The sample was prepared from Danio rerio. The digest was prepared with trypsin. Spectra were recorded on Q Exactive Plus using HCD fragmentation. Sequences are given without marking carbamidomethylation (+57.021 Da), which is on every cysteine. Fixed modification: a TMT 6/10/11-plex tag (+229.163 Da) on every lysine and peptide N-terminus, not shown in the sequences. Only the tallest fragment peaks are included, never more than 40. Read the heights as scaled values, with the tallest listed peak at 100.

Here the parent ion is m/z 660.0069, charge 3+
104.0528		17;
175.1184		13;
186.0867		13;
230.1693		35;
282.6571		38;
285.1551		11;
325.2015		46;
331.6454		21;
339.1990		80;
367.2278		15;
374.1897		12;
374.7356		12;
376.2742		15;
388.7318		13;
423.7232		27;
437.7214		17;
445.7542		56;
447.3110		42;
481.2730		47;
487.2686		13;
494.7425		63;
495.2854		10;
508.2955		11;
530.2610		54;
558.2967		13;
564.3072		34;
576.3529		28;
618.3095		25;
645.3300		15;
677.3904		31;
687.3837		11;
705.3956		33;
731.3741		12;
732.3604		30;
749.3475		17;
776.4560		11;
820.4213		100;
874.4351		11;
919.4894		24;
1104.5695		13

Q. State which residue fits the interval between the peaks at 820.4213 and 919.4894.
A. The gap comes to 99.0681. The residue that fits is valine (V), residue mass 99.0684.

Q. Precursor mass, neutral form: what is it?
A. The neutral mass is 1976.999 Da, from (m/z − 1.00728) × 3.

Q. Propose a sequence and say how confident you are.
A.
1) HQS[Phospho]IVNAVDEEKA	99%

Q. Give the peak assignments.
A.
y2	447.3110
y3	576.3529
y4	705.3956
y5	820.4213
y6	919.4894
y8	1104.5695
b1	367.2278
b2	495.2854
b3(2+)	331.6454
b5	874.4351
b5(2+)	437.7214
b6(2+)	494.7425
b7(2+)	530.2610
y4-H2O	687.3837
b3-H3PO4	564.3072
b3-H3PO4(2+)	282.6571
b4-H3PO4	677.3904
b4-H3PO4(2+)	339.1990
b5-H3PO4	776.4560
b5-H3PO4(2+)	388.7318
b6-H3PO4(2+)	445.7542
b7-H3PO4(2+)	481.2730
internal-NA	186.0867
internal-VNA	285.1551
internal-DEEK	731.3741
cleaved tag	230.1693

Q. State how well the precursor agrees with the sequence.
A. The calculated value is m/z 660.0064, and the resulting error is +0.7 ppm.

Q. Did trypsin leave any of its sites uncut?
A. 1 skipped, after K12.

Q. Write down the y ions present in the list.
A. y2, y3, y4, y5, y6 and y8.